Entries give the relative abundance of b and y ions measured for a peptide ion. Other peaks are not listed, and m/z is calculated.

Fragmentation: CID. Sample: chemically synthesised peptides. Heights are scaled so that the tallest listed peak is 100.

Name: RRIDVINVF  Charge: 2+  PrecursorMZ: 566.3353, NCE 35
BEGIN PEAKS
434.262(100%) = b(7)^2
541.320(94%) = b(4)
483.796(64%) = b(8)^2
426.294(55%) = b(3)
271.164(53%) = b(4)^2
377.240(15%) = b(6)^2
320.698(11%) = b(5)^2
313.210(10%) = b(2)
640.389(10%) = b(5)
591.350(9%) = y(5)
966.584(6%) = b(8)
265.155(6%) = y(2)
867.516(6%) = b(7)
166.086(5%) = y(1)
753.473(5%) = b(6)
379.198(4%) = y(3)
706.377(3%) = y(6)
975.562(1%) = y(8)
819.461(1%) = y(7)
488.285(1%) = y(8)^2
END PEAKS

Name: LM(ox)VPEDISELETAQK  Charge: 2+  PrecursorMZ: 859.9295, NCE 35
BEGIN PEAKS
1359.664(100%) = y(12)
729.870(35%) = y(13)^2
905.457(25%) = y(8)
360.195(24%) = b(3)
814.401(19%) = b(7)
1458.732(16%) = y(13)
680.336(13%) = y(12)^2
1018.542(11%) = y(9)
261.127(9%) = b(2)
818.425(8%) = y(7)
1272.603(8%) = b(11)
689.383(7%) = y(6)
447.256(7%) = y(4)
701.317(6%) = b(6)
576.299(5%) = y(5)
1133.568(4%) = y(10)
803.387(4%) = y(14)^2
1444.688(3%) = b(13)
1030.476(3%) = b(9)
1143.560(3%) = b(10)
1572.746(3%) = b(14)
586.291(3%) = b(5)
1262.611(3%) = y(11)
901.434(2%) = b(8)
1373.651(2%) = b(12)
346.208(2%) = y(3)
567.288(2%) = y(10)^2
457.248(1%) = b(4)
275.171(1%) = y(2)
453.232(1%) = y(8)^2
1605.768(1%) = y(14)
END PEAKS

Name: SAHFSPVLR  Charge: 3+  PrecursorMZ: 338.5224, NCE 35
BEGIN PEAKS
288.203(100%) = y(2)
242.666(89%) = y(4)^2
314.148(53%) = b(6)^2
363.682(35%) = b(7)^2
484.324(33%) = y(4)
387.271(29%) = y(3)
530.236(29%) = b(5)
265.622(27%) = b(5)^2
175.119(15%) = y(1)
428.245(7%) = y(7)^2
296.135(7%) = b(3)
627.289(6%) = b(6)
463.764(5%) = y(8)^2
420.224(4%) = b(8)^2
286.182(3%) = y(5)^2
159.076(3%) = b(2)
443.204(2%) = b(4)
144.605(2%) = y(2)^2
359.716(2%) = y(6)^2
726.357(1%) = b(7)
222.106(1%) = b(4)^2
571.356(1%) = y(5)
718.425(1%) = y(6)
194.139(1%) = y(3)^2
END PEAKS